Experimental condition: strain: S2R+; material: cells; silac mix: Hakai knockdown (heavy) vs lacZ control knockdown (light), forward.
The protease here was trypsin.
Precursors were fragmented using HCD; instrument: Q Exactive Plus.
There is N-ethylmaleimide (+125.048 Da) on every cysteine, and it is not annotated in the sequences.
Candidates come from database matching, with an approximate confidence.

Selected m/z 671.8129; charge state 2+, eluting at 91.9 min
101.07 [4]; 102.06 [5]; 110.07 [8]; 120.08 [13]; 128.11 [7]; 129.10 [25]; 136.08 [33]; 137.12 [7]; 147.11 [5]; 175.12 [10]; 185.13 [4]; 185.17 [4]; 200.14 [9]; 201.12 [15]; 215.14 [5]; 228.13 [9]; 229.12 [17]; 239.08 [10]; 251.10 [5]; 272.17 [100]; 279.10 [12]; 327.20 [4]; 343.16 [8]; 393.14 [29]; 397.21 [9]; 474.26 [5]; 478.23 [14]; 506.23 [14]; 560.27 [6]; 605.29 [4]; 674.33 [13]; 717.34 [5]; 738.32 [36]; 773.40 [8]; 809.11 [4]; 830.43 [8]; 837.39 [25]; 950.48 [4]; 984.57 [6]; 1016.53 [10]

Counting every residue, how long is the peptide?
Number of residues: 11.

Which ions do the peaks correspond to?
272.17: y2, 738.32: y6, 136.08: imm. Y, 393.14: b3, 837.39: y7, 478.23: a4, 506.23: b4, 674.33: y6-CH4SO, 120.08: imm. F, 279.10: b2, 175.12: y1, 200.14: internal-NL-CO, 228.13: internal-NL, 773.40: y7-CH4SO, 343.16: internal-DNL, 251.10: a2, 605.29: b5, 327.20: internal-NLV, 950.48: y8

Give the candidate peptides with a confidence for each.
YDNLVGM(ox)FDPR
Confidence: confident, 99%